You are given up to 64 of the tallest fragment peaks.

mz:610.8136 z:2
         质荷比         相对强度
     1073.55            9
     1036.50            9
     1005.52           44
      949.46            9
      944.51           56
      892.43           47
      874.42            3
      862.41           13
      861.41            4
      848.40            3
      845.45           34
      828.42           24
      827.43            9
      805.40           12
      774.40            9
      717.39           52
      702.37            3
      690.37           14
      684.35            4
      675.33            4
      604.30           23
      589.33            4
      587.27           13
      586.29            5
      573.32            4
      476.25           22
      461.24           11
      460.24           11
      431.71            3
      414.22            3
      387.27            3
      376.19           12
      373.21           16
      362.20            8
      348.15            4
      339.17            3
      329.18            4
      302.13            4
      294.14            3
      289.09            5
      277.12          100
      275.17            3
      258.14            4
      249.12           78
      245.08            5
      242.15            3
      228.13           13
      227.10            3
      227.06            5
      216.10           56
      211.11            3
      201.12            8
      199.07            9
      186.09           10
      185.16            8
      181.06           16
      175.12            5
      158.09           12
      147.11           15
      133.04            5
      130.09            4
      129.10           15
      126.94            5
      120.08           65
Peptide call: FEVQLQNSQK (prob. 0.90)
Modified residues: none; Molecular formula: C53H85N15O18; Monoisotopic mass: 1219.6197 Da; Error: -5.8 ppm; Observed mass: 1219.613 Da
Annotation: [(277.12, "b2"), (249.12, "a2"), (120.08, "immonium F"), (216.10, "SQ internal"), (944.51, "y8"), (717.39, "y6"), (845.45, "y7"), (828.42, "y7-17"), (604.30, "y5"), (476.25, "y4"), (147.11, "y1"), (129.10, "y1-18"), (587.27, "y5-17"), (228.13, "VQ internal"), (376.19, "b3"), (1073.55, "y9"), (827.43, "y7-18"), (362.20, "y3"), (586.29, "y5-18"), (258.14, "y2-17"), (130.09, "y1-17"), (414.22, "y7-18^2"), (242.15, "QL internal"), (294.14, "y5-17^2"), (275.17, "y2")]

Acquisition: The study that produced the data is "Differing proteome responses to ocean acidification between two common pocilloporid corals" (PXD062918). Organism: Stylophora pistillata. Enzyme: trypsin. Spectra were acquired by HCD fragmentation.